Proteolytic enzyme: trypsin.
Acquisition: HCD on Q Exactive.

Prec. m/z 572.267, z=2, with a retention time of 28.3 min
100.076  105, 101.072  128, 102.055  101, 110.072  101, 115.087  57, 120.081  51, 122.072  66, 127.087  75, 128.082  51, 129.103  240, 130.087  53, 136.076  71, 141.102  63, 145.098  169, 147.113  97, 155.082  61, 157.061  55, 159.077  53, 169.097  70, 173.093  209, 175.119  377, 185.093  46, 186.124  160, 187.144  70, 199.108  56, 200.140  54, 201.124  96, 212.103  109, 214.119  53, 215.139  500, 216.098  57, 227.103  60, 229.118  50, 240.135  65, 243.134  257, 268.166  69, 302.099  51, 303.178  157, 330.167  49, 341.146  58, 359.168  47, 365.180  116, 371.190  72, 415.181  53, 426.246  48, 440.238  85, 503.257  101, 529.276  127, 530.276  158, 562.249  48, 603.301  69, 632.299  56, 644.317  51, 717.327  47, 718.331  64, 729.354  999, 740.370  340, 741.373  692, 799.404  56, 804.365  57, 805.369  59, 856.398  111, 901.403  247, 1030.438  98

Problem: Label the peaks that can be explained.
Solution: imm(E) = 102.06, y1 = 175.12, a2 = 215.14, b2 = 243.13, internal EGD = 302.10, internal PEN = 341.15, y6++ = 365.18, b4 = 415.18, y4 = 503.26, y5 = 632.30, y6 = 729.35, y8 = 901.40, y9 = 1030.44

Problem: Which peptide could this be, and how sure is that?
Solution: LEGDPENVDR - 99%

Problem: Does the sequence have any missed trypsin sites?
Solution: No missed cleavages.